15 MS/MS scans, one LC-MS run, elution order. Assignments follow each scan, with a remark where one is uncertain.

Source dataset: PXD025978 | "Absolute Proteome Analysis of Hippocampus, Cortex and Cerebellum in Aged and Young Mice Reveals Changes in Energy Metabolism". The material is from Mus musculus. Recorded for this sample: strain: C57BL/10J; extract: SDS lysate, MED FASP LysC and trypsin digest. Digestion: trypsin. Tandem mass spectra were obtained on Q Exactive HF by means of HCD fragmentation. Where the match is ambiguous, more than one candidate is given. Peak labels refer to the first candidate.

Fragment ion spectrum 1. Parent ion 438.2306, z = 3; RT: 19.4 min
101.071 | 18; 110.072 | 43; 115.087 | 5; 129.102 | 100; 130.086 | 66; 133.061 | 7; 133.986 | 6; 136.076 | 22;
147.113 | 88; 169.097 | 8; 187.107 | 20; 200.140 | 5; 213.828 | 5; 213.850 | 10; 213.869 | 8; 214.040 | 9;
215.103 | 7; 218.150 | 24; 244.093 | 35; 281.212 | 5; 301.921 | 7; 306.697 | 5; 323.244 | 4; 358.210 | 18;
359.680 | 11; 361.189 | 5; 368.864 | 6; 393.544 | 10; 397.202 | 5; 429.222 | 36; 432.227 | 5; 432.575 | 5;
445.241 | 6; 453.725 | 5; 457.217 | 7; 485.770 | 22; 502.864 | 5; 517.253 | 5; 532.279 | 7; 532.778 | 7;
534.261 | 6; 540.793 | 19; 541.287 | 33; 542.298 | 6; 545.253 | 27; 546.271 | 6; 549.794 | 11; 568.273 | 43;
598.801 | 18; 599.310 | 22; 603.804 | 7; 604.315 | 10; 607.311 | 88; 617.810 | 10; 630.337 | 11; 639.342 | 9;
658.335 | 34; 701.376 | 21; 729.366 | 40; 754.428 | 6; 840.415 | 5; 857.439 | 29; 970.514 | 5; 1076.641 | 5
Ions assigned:
147.113 y1 +K
754.428 y6
857.439 y7 +C
429.222 y7^2+
970.514 y8 +I
485.770 y8^2+
549.794 y9^2+ +Q
607.311 y10^2+ +D
215.103 b2 +VD
129.102 y1-H2O
130.086 y1-NH3
840.415 y7-NH3
540.793 y9-H2O^2+
541.287 y9-NH3^2+
598.801 y10-NH3^2+
187.107 a2
432.227 p-H2O^3+
244.093 int. DQ
101.071 imm. Q
110.072 imm. H
Candidate peptides: {"VDQICHRNSIK": "firm, 99%"}
Chemical formula: C54H93N19O17S | Neutral mass: 1311.670 Da

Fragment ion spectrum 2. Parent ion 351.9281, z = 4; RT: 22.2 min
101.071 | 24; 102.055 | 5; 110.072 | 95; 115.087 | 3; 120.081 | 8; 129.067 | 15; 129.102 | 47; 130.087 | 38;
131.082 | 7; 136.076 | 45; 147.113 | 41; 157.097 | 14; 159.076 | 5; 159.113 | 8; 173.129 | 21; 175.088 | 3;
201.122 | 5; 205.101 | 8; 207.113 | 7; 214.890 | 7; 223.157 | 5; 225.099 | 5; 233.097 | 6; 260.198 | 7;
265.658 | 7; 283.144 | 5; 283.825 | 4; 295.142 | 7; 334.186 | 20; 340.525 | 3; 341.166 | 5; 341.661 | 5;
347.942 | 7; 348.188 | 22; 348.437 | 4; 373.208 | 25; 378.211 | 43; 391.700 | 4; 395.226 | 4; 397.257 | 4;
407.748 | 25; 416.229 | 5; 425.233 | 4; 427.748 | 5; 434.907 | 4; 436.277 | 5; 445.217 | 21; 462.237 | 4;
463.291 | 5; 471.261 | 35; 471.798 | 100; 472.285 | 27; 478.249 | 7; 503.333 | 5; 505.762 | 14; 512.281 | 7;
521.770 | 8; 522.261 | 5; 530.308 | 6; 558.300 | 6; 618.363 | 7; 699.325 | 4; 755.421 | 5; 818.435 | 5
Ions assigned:
147.113 y1 +K
503.333 y4 +SIR
618.363 y5 +D
818.435 y7 +AE
478.249 y8^2+ +H
521.770 y9^2+ +S
129.067 b2 +GA
129.102 y1-H2O
130.087 y1-NH3
101.071 a2
102.055 imm. E
110.072 imm. H
136.076 imm. Y
Candidate peptides: {"GAAYSHAEDSIRK": "firm, 98%"}
Chemical formula: C59H93N19O21 | Neutral mass: 1403.683 Da

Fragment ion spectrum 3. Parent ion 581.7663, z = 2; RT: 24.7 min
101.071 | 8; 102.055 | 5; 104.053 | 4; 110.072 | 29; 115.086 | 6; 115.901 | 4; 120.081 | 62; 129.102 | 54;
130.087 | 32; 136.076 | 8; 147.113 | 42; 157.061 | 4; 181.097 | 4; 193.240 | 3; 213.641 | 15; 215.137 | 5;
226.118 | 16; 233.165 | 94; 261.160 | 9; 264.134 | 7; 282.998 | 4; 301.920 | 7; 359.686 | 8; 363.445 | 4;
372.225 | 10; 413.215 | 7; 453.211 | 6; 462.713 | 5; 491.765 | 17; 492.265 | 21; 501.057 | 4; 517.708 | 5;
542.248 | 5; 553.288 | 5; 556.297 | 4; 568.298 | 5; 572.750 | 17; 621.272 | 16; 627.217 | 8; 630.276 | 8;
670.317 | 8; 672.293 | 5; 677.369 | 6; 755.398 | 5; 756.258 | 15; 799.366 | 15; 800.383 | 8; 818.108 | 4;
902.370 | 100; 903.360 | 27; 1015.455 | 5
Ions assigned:
147.113 y1 +K
413.215 y3 +HE
670.317 y5 +QE
799.366 y6 +E
902.370 y7 +C
1015.455 y8 +I
261.160 b2 +FI
621.272 b5 +CEQ
129.102 y1-H2O
130.087 y1-NH3
233.165 a2
101.071 imm. Q
102.055 imm. E
110.072 imm. H
120.081 imm. F
Candidate peptides: {"FICEQEHEK": "firm, 99%"}
Chemical formula: C50H75N13O17S | Neutral mass: 1161.518 Da

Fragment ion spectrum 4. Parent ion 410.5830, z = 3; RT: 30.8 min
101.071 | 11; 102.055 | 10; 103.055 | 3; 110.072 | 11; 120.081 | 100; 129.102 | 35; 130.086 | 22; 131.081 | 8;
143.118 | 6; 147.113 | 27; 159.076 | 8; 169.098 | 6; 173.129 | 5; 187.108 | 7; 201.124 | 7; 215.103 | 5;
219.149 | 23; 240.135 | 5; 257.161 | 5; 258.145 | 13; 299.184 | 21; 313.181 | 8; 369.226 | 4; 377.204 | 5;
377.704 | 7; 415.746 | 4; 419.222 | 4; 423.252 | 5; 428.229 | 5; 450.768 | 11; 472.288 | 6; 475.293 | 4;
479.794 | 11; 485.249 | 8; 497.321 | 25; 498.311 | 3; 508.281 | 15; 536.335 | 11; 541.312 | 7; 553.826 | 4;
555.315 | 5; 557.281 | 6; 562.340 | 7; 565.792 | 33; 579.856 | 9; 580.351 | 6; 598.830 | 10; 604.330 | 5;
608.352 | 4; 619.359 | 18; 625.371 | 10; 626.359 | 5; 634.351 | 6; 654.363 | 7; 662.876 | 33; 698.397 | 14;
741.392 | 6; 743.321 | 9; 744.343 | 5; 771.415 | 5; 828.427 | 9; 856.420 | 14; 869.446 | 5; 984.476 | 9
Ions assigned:
147.113 y1 +K
423.252 y7^2+
479.794 y8^2+ +I
536.335 y9^2+ +L
579.856 y10^2+ +S
159.076 b2 +AS
129.102 y1-H2O
130.086 y1-NH3
131.081 a2
102.055 imm. E
Candidate peptides: {"ASLISEGRRLK": "good, 90%"}
Chemical formula: C52H96N18O16 | Neutral mass: 1228.727 Da

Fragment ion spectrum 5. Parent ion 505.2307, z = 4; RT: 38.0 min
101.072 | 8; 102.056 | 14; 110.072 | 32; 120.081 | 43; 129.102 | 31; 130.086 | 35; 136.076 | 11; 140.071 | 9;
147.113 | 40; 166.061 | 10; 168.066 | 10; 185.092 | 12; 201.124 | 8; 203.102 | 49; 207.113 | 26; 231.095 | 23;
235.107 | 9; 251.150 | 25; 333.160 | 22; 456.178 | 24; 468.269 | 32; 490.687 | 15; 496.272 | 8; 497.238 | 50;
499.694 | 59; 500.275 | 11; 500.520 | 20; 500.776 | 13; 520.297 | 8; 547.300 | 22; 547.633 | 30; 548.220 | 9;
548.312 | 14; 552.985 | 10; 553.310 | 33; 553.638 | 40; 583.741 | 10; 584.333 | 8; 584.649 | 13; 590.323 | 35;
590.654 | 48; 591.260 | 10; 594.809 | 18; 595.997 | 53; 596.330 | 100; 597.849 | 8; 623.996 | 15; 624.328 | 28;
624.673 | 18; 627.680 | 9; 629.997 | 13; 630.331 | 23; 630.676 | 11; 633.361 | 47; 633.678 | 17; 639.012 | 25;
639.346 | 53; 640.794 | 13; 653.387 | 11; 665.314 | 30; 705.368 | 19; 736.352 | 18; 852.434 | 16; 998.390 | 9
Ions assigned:
147.113 y1 +K
705.368 y5
852.434 y6 +F
456.178 b7^2+
998.390 b8 +S
499.694 b8^2+
548.220 b9^2+ +P
583.741 b10^2+ +A
129.102 y1-H2O
130.086 y1-NH3
490.687 b8-H2O^2+
102.056 imm. E
110.072 imm. H
120.081 imm. F
Candidate peptides: {"HDREEEDSPAFWRSEK": "good, 90%"}
Chemical formula: C86H124N26O31 | Neutral mass: 2016.894 Da

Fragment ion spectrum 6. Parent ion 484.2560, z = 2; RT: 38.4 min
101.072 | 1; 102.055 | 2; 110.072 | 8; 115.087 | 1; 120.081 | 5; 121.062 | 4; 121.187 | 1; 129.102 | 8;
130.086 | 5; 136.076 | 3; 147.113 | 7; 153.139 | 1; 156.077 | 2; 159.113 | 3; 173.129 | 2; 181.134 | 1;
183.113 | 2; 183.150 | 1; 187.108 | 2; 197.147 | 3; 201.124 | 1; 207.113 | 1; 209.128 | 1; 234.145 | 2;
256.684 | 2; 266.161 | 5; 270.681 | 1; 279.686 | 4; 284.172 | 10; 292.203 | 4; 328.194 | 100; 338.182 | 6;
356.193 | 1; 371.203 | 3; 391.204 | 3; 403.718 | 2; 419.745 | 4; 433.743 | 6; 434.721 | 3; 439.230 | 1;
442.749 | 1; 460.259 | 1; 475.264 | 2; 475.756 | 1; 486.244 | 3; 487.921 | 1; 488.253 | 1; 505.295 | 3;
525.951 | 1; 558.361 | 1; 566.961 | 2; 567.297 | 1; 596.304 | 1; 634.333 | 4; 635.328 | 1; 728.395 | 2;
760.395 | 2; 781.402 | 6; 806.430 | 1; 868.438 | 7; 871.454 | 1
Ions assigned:
147.113 y1 +K
505.295 y4 +CRV
634.333 y5 +E
781.402 y6 +F
391.204 y6^2+
868.438 y7 +S
434.721 y7^2+
187.108 b2 +VS
129.102 y1-H2O
130.086 y1-NH3
159.113 a2
102.055 imm. E
120.081 imm. F
Candidate peptides: {"VSFECRVK": "firm, 98%"}
Chemical formula: C42H70N12O12S | Neutral mass: 966.497 Da

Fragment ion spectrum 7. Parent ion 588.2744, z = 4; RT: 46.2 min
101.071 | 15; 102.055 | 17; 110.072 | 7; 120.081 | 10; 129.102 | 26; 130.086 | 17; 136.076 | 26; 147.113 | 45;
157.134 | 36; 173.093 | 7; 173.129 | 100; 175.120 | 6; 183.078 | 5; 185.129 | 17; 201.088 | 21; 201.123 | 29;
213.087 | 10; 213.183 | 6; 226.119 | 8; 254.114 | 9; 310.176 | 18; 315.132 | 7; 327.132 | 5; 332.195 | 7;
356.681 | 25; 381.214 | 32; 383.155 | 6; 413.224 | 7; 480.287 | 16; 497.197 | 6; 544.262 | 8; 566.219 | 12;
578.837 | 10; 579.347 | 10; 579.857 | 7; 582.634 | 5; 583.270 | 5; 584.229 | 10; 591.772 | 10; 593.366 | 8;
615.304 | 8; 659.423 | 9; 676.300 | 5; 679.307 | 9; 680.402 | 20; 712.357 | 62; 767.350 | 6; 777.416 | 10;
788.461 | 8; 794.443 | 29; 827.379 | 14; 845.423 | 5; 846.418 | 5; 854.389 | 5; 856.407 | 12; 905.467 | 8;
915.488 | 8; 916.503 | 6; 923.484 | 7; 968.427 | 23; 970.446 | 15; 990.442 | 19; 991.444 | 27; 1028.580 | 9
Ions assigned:
175.120 y1 +R
413.224 y3 +TH
544.262 y4 +M
615.304 y5 +A
712.357 y6 +P
356.681 y6^2+
856.407 y8 +GS
970.446 y9 +N
591.772 y11^2+ +PD
201.123 b2 +TV
767.350 b15-H2O^2+
173.129 a2
327.132 int. NPD
110.072 imm. H
120.081 imm. F
Candidate peptides: {"TVSSASRMFSNPDNGSPAMTHR": "good, 90%"}
Chemical formula: C95H152N32O34S2 | Neutral mass: 2349.068 Da

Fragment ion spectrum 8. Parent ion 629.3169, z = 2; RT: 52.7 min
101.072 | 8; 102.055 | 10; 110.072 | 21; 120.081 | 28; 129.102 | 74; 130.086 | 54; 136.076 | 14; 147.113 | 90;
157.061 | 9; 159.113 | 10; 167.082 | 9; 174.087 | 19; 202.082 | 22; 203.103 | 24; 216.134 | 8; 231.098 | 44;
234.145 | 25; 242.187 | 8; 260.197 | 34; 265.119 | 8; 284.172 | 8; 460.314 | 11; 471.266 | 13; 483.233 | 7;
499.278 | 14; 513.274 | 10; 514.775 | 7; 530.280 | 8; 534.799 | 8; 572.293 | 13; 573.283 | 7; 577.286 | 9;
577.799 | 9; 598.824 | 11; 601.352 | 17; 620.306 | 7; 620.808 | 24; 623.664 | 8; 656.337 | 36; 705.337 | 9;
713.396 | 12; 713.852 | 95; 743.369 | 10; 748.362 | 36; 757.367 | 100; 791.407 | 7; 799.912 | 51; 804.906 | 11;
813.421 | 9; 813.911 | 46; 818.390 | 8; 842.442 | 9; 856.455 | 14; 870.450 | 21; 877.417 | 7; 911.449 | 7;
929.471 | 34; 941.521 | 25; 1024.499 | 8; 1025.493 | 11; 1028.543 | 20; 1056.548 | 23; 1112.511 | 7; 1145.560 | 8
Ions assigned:
147.113 y1 +K
234.145 y2 +S
941.521 y8
471.266 y8^2+
1056.548 y9 +D
572.293 y10^2+ +S
202.082 b2 +NS
877.417 b8
129.102 y1-H2O
130.086 y1-NH3
216.134 y2-H2O
174.087 a2
620.306 p-H2O^2+
620.808 p-NH3^2+
120.081 imm. F
Candidate peptides: {"NSDGSFRIFSK": "firm, 99%"}
Chemical formula: C55H84N16O18 | Neutral mass: 1256.619 Da

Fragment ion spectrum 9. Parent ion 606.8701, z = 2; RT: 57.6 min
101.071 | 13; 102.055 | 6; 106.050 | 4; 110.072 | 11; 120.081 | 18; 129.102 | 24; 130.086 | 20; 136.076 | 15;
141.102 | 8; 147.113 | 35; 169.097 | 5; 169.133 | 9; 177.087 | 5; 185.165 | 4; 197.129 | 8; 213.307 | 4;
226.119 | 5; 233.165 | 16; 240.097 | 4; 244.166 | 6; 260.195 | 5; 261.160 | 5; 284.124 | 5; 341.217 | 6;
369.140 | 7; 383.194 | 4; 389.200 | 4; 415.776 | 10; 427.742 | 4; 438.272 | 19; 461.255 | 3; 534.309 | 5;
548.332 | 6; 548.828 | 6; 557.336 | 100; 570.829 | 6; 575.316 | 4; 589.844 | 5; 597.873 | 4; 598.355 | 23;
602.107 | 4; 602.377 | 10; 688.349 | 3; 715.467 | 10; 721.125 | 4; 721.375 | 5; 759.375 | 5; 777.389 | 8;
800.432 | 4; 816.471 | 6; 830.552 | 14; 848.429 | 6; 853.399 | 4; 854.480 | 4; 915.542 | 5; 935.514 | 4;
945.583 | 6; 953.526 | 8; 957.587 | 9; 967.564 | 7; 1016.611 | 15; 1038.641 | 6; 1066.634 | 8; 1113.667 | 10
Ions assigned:
147.113 y1 +K
260.195 y2 +I
830.552 y7
415.776 y7^2+
945.583 y8 +D
1016.611 y9 +A
1113.667 y10 +P
557.336 y10^2+
197.129 b2 +VP
383.194 b4 +AD
1066.634 b10
129.102 y1-H2O
130.086 y1-NH3
548.332 y10-H2O^2+
548.828 y10-NH3^2+
169.133 a2
597.873 p-H2O^2+
598.355 p-NH3^2+
141.102 int. PA-CO
169.097 int. PA
284.124 int. PAD
Candidate peptides: {"VPADIRLTSIK": "firm, 99%"}
Chemical formula: C54H97N15O16 | Neutral mass: 1211.726 Da

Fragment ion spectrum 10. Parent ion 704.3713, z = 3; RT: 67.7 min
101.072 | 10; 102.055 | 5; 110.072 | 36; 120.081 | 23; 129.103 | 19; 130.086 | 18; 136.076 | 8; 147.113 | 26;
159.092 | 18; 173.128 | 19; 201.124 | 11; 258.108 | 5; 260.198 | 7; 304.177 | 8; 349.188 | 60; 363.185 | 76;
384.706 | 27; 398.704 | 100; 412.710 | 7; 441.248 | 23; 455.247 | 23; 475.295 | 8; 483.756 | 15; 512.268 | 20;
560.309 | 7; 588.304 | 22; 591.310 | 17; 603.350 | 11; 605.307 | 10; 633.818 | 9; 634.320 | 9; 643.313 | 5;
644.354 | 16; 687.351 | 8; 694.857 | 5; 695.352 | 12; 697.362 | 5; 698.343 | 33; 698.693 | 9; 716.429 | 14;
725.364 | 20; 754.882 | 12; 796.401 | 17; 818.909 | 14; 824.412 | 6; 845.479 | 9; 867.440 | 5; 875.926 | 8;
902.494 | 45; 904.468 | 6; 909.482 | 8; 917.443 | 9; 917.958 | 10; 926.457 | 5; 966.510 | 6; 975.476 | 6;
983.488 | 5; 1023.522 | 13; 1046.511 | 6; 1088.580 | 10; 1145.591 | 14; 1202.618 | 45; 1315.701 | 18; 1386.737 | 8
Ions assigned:
147.113 y1 +K
260.198 y2 +I
603.350 y5 +QNT
716.429 y6 +L
845.479 y7 +E
902.494 y8 +G
1088.580 y9 +W
1145.591 y10 +G
1202.618 y11 +G
1315.701 y12 +L
1386.737 y13 +A
904.468 y16^2+ +HFH
304.177 b2 +FR
588.304 b4 +HF
725.364 b5 +H
363.185 b5^2+
796.401 b6 +A
398.704 b6^2+
909.482 b7 +L
455.247 b7^2+
966.510 b8 +G
483.756 b8^2+
1023.522 b9 +G
512.268 b9^2+
605.307 b10^2+ +W
633.818 b11^2+ +G
698.343 b12^2+ +E
754.882 b13^2+ +L
818.909 b14^2+ +Q
875.926 b15^2+ +N
926.457 b16^2+ +T
129.103 y1-H2O
130.086 y1-NH3
917.443 b16-H2O^2+
560.309 a4
698.693 p-NH3^3+
101.072 imm. Q
102.055 imm. E
110.072 imm. H
120.081 imm. F
159.092 imm. W
634.320 b11^2+ 13C
Candidate peptides: {"FRHFHALGGWGELQNTIK": "firm, 99%"}
Chemical formula: C98H143N29O24 | Neutral mass: 2110.092 Da

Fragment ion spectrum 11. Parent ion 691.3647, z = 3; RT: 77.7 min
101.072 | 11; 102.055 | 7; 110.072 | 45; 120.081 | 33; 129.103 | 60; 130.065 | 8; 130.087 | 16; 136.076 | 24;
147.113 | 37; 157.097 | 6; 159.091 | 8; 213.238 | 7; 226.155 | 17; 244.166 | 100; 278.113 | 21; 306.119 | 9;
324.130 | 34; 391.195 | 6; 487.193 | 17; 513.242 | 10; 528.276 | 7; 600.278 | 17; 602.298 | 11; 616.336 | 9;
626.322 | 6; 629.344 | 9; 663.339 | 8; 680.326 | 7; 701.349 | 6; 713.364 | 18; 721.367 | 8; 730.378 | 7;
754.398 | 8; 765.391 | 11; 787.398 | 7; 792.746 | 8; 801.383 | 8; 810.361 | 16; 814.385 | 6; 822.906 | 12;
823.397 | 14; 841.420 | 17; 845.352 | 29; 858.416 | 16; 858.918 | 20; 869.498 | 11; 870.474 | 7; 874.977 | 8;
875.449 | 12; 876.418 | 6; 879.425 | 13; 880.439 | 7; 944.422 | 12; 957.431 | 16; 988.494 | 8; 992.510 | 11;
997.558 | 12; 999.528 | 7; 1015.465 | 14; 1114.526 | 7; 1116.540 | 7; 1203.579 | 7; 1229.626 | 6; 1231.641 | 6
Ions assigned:
147.113 y1 +K
244.166 y2 +P
869.498 y8
997.558 y10 +GA
616.336 y12^2+ +PH
874.977 y16^2+
629.344 y17^3+ +H
324.130 b3 +DAH
487.193 b4 +Y
600.278 b5 +L
713.364 b6 +L
841.420 b7 +Q
1203.579 b11
602.298 b11^2+
701.349 b13^2+ +PT
822.906 b15^2+ +WG
858.416 b16^2+ +A
129.103 y1-H2O
130.087 y1-NH3
226.155 y2-H2O
306.119 b3-H2O
814.385 b15-NH3^2+
513.242 int. PTWGA
101.072 imm. Q
110.072 imm. H
136.076 imm. Y
159.091 imm. W
858.918 b16^2+ 13C
Candidate peptides: {"DAHYLLQPHGAPTWGAIPK": "firm, 99%"}
Chemical formula: C97H142N26O25 | Neutral mass: 2071.072 Da

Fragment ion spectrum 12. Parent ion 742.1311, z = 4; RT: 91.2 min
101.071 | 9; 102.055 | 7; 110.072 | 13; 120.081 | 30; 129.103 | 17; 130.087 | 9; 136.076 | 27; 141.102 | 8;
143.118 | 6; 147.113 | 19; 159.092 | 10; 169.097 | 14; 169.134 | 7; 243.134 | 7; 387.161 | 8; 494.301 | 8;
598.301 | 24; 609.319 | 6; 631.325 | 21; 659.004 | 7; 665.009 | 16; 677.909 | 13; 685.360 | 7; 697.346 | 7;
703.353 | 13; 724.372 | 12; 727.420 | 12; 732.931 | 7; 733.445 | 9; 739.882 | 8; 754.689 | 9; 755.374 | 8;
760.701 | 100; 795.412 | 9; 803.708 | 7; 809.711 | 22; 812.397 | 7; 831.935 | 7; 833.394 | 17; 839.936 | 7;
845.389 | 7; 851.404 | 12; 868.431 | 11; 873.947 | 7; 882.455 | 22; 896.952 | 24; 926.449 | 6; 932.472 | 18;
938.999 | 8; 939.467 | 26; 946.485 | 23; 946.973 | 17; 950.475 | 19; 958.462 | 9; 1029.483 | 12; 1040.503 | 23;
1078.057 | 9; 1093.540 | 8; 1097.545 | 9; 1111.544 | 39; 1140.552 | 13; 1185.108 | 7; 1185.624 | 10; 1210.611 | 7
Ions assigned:
147.113 y1 +K
739.882 y13^2+
831.935 y15^2+ +AL
882.455 y16^2+ +T
938.999 y17^2+ +L
1078.057 y19^2+ +DY
1185.108 y21^2+ +TL
724.372 y26^4+
169.097 b2 +AP
926.449 b9
129.103 y1-H2O
130.087 y1-NH3
873.947 y16-NH3^2+
141.102 a2
110.072 imm. H
136.076 imm. Y
Candidate peptides: {"APVDDVTLDYLTALHVAAHCGHYRVTK": "good, 90%"}
Chemical formula: C132H205N37O39S | Neutral mass: 2964.495 Da
Looks chimeric with: ADRAGVLAGHDNRVSCLGVTDDGM(+15.99)AVATGSWDSFLK [z=5] - y4 494.301, y9 1040.503, y10 1111.544, y11 1210.611

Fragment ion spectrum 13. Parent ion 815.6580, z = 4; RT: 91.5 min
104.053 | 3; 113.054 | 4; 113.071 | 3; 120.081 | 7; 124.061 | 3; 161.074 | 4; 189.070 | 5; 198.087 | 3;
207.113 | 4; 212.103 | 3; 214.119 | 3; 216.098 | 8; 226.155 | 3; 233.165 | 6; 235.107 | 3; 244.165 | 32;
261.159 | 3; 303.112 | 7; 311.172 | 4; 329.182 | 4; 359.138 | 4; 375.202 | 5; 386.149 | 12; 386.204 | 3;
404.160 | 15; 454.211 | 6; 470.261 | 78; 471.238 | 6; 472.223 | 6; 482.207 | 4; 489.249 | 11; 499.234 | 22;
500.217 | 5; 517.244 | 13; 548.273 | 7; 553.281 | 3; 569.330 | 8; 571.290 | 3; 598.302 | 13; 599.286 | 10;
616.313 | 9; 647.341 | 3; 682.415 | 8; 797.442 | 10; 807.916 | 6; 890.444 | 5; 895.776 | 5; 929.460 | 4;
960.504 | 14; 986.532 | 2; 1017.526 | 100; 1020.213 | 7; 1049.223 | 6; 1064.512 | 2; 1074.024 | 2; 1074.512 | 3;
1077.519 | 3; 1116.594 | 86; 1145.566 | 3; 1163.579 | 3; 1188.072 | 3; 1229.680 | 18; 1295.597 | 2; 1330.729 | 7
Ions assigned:
1074.024 y19^2+
1188.072 y21^2+ +EV
895.776 y24^3+ +PNV
929.460 y25^3+ +T
261.159 b2 +FL
375.202 b3 +N
233.165 a2
120.081 imm. F
Candidate peptides: {"FLNVTPNVEVNVECRINAANIATDDERDK": "tentative, 60%"}
Neutral mass: 3258.603 Da

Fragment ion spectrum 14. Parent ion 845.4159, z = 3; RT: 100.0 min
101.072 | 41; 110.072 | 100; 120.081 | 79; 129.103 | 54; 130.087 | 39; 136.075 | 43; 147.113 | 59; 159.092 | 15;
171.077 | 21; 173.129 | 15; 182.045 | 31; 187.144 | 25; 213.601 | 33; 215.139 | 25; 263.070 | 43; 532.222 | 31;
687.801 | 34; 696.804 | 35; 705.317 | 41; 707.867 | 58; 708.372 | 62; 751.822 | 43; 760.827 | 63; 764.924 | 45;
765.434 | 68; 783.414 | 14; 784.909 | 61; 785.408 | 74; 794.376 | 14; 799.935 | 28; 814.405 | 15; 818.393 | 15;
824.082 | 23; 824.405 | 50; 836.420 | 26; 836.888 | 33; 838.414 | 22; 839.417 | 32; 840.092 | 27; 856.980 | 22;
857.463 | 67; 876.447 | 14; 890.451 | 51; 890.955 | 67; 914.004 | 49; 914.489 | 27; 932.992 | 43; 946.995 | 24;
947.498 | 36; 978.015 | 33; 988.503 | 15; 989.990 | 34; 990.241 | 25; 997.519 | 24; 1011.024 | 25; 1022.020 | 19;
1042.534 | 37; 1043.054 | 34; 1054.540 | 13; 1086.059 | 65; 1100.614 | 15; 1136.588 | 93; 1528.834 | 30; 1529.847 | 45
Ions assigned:
799.935 y13^2+
857.463 y14^2+ +D
914.004 y15^2+ +L
978.015 y16^2+ +Q
1042.534 y17^2+ +E
1086.059 y18^2+ +S
1136.588 y19^2+ +T
263.070 b2 +DM(+15.99)
824.082 p-CH4SO^3+
839.417 p-H2O^3+
101.072 imm. Q
110.072 imm. H
120.081 imm. F
Candidate peptides: {"DM(+15.99)TSEQLDEILRDHTEIVFAR": "good, 90%"}
Chemical formula: C107H172N30O39S | Neutral mass: 2533.226 Da

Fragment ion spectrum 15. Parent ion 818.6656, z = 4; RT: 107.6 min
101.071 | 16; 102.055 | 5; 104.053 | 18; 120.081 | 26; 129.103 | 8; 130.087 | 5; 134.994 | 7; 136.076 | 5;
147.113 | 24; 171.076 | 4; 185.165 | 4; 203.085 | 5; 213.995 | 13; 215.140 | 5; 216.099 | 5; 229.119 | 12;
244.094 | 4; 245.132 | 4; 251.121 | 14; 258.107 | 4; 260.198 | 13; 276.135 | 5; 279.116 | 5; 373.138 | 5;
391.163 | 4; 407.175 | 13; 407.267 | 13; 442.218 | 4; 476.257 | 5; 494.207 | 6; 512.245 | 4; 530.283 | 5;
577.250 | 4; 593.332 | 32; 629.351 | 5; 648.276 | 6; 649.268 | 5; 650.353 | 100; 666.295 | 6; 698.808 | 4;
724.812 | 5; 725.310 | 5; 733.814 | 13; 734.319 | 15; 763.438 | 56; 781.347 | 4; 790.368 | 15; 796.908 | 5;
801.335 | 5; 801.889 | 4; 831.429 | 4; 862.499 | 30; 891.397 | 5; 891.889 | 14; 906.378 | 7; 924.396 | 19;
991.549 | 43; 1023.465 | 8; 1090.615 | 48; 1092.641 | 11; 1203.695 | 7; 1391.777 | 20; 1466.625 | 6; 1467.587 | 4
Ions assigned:
147.113 y1 +K
260.198 y2 +L
407.267 y3 +F
593.332 y5 +GE
650.353 y6 +G
763.438 y7 +L
862.499 y8 +V
991.549 y9 +E
1090.615 y10 +V
1203.695 y11 +L
1391.777 y13 +ST
279.116 b2 +MF
407.175 b3 +Q
494.207 b4 +S
666.295 b6 +TA
924.396 b10
1023.465 b11 +V
1466.625 b15
129.103 y1-H2O
130.087 y1-NH3
577.250 b5-H2O
648.276 b6-H2O
649.268 b6-NH3
906.378 b10-H2O
251.121 a2
203.085 int. MA
215.140 int. TL
216.099 int. QS
229.119 int. VE
244.094 int. GGE
245.132 int. LM
258.107 int. QE
276.135 int. FQ
373.138 int. QED
391.163 int. GGEF
101.071 imm. Q
102.055 imm. E
104.053 imm. M
120.081 imm. F
Candidate peptides: {"MFQSTAGSGGVQEDALMAVSTLVEVLGGEFLK": "firm, 99%"}
Chemical formula: C143H231N35O48S2 | Neutral mass: 3270.633 Da